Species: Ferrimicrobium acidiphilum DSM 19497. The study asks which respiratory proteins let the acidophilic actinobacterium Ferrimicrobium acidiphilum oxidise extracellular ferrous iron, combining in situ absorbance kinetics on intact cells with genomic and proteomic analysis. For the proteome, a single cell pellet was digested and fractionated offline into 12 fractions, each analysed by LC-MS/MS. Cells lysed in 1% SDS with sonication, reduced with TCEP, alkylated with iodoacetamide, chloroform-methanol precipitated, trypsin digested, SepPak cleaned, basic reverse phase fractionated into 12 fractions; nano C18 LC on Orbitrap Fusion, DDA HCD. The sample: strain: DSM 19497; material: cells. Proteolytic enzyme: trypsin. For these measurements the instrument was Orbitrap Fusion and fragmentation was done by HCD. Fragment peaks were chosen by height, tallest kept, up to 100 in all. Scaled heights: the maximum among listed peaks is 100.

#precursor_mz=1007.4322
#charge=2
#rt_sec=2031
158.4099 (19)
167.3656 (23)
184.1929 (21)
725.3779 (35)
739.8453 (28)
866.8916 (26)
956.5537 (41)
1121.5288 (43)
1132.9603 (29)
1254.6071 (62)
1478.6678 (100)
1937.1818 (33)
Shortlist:
1. ETGM(+15.99)TPMEILC(+57.02)SESQER, probability 0.60
Peak annotations: {"1121.53": "y9", "1478.67": "y12", "739.85": "y12²⁺"}